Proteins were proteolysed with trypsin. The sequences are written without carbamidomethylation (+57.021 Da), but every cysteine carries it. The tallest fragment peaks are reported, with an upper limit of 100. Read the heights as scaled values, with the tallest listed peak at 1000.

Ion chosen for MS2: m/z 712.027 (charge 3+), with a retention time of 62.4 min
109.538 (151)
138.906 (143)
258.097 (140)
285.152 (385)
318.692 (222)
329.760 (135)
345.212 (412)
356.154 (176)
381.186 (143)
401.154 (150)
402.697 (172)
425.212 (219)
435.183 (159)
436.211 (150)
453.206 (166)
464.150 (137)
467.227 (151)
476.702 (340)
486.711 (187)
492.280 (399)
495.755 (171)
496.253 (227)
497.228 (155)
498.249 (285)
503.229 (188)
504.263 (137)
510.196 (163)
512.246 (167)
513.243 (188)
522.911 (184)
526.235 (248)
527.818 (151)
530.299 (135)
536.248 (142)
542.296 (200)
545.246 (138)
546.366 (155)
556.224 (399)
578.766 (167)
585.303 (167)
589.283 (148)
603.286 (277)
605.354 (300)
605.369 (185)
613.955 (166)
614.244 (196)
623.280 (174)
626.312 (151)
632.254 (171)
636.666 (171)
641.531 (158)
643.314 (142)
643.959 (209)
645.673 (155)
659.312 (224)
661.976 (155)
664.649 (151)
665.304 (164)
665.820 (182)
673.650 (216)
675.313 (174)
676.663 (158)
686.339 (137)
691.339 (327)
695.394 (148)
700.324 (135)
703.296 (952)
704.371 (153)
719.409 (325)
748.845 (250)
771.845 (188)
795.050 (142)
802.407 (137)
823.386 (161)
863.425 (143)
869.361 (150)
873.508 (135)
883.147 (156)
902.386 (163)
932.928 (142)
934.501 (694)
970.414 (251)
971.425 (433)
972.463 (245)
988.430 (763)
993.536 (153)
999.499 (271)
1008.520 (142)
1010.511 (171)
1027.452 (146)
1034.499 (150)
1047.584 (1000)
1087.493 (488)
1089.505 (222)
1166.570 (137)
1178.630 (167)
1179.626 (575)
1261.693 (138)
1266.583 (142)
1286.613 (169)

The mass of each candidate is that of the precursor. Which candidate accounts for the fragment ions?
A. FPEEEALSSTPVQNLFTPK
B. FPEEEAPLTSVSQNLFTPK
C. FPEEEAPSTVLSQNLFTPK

Choice C, FPEEEAPSTVLSQNLFTPK.

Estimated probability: 0.99
Peak identities:
345.212: y3
492.280: y4
605.369: y5
719.409: y6
934.501: y8
1047.584: y9
632.254: b5
703.296: b6
988.430: b9
1087.493: b10
356.154: b3-H2O
614.244: b5-H2O
869.361: b8-H2O
970.414: b9-H2O
556.224: int PEEEA